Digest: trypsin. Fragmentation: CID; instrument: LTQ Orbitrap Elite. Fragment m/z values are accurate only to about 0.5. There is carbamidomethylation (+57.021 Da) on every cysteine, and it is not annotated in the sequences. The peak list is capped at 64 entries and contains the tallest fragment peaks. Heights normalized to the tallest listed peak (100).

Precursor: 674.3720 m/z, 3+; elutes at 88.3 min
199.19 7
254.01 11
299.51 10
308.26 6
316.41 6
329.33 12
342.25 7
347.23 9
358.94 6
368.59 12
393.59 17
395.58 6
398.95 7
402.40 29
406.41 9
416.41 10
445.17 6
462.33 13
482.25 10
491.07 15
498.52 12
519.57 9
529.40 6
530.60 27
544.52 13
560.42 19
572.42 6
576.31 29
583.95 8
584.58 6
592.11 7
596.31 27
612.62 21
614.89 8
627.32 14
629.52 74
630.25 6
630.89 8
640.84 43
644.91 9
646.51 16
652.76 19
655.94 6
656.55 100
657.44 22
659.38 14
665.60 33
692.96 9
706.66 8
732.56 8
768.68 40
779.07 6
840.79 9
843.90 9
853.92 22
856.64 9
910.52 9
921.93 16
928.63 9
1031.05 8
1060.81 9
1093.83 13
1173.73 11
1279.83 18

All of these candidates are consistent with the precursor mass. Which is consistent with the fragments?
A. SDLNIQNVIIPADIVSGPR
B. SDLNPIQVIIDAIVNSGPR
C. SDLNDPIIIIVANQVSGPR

Option: B; peptide: SDLNPIQVIIDAIVNSGPR.

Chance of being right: 99%
Assignments:
- y3, 329.33
- y4, 416.41
- y6, 629.52
- y9, 928.63
- y16++, 853.92
- y17++, 910.52
- b3, 316.41
- b7, 768.68
- b9++, 491.07
- b10, 1093.83
- b12, 1279.83
- b12++, 640.84
- a4, 402.40